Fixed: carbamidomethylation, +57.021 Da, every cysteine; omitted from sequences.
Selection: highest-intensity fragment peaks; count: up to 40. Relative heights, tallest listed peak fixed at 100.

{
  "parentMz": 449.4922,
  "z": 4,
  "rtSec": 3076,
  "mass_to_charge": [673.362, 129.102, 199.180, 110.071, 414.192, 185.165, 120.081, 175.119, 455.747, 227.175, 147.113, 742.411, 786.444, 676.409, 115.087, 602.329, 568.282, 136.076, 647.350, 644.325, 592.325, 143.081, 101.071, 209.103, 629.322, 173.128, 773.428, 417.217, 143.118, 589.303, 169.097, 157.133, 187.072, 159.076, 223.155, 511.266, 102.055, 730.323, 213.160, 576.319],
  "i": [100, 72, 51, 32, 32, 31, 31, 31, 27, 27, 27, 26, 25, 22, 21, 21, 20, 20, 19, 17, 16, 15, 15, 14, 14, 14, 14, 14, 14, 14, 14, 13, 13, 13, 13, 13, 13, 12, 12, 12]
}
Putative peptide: KGEESILQHAIDNGKR
Chance of being right: 90%
Lower-ranked matches: none in contention
Modifications: none
Calculated monoisotopic mass: 1793.9384 Da
Precursor mass error: +0.7 ppm
Share of listed intensity explained: 22%
Cleavages seen: 5 of 15
Measured neutral mass: 1793.940 Da
Order taken from the database: K1-I6, L7-Q8, A10-I11, D12-K15
Marked peaks:
110.071 imm. H
175.119 y_1
455.747 y_8++
644.325 b_6
101.071 imm. Q
773.428 y_7
589.303 y_5
169.097 b_2-NH3
511.266 y_9-NH3++
102.055 imm. E
576.319 y_10++

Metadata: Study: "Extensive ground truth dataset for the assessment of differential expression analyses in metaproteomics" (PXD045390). Protease for the digest: trypsin. MS instrument: Orbitrap Exploris 480 | fragmentation: HCD.